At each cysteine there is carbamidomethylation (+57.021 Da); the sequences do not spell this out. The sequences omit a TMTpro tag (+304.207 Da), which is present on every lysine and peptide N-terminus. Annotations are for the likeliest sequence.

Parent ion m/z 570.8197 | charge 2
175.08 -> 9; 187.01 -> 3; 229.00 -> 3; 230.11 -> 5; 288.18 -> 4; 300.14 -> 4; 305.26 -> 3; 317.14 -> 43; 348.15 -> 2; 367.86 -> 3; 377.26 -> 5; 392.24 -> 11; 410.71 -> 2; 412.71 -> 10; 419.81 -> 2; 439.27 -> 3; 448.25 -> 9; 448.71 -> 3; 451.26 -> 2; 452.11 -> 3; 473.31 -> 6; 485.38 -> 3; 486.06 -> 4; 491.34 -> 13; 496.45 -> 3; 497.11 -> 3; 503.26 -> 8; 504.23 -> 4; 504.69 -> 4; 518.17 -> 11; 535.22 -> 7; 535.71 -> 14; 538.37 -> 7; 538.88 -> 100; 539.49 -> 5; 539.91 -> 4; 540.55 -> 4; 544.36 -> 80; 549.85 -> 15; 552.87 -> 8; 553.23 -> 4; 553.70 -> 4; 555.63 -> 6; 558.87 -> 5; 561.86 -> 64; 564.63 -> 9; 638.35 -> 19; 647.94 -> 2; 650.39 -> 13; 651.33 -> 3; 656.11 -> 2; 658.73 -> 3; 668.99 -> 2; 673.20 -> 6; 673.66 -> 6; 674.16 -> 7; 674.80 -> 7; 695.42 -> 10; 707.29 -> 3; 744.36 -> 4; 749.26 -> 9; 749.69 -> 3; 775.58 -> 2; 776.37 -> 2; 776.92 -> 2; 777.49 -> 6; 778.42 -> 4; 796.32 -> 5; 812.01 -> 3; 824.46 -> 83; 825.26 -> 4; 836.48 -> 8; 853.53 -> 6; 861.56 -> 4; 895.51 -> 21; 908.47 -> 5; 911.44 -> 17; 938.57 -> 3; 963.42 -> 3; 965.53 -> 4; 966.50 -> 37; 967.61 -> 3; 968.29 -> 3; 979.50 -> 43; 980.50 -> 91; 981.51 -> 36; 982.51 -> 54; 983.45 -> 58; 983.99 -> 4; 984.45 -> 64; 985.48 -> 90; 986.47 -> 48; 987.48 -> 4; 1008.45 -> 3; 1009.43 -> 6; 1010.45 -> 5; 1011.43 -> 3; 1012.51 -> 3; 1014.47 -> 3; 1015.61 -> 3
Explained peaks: {"175.08": "y1", "300.14": "y3-NH3", "317.14": "y3", "392.24": "b1", "473.31": "b2-H2O", "491.34": "b2", "503.26": "y5", "561.86": "p-H2O++", "638.35": "b3", "650.39": "y6", "651.33": "y6 M+1", "695.42": "b4", "749.26": "y7", "824.46": "b5", "895.51": "b6", "966.50": "b7", "967.61": "b7 M+1"}
Matches:
* SVFGEAAR, probability 99%
Elemental formula: C44[13C]7H82N12[15N]2O15; Calculated mass: 1139.6260 Da; Error: -1.0 ppm; Matched intensity: 26%; Bonds covered: 7 of 7; Source protein: MbtH protein (KY5_6269, A0A291QID6); Species: Streptomyces formicae

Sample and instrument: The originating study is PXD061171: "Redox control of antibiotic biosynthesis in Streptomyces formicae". The material is from Streptomyces formicae. Conditions of this sample: material: whole-cell biomass; medium: SFM agar; time: 5 days growth. Proteolytic enzyme: trypsin. Run on Orbitrap Eclipse, fragmented with CID. Fragments were measured at unit resolution, so match them within 0.5 m/z.